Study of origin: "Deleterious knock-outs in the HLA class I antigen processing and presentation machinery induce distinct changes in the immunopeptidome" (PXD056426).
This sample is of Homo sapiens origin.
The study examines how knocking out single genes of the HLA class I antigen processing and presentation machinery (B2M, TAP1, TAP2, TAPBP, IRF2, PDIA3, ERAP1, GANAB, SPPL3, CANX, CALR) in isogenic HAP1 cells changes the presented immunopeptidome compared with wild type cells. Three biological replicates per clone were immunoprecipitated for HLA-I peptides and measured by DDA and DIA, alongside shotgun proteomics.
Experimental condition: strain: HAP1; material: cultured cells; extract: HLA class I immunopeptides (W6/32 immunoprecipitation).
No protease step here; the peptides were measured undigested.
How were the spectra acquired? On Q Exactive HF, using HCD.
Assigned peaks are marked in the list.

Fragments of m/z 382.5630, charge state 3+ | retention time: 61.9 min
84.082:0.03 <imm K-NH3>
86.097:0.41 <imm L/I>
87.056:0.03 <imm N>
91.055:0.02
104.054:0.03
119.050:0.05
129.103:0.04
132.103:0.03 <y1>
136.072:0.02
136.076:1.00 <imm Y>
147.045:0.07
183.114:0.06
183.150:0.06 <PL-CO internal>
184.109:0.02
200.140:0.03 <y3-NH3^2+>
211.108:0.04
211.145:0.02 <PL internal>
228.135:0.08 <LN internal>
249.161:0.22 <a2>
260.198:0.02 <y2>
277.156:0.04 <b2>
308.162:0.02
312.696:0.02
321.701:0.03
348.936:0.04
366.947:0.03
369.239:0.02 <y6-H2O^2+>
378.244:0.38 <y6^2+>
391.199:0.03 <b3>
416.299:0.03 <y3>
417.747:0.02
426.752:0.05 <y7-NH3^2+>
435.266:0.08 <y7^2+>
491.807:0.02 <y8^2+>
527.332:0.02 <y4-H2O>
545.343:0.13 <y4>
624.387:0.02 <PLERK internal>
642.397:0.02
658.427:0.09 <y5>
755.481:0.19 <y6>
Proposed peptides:
  YLNPLERKL, probability 99%
Precursor mass error: +5.9 ppm
Share of listed intensity explained: 85%
Bond coverage: 8 of 8
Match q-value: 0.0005
Observed mass: 1144.667 Da
Order not shown by the fragments: none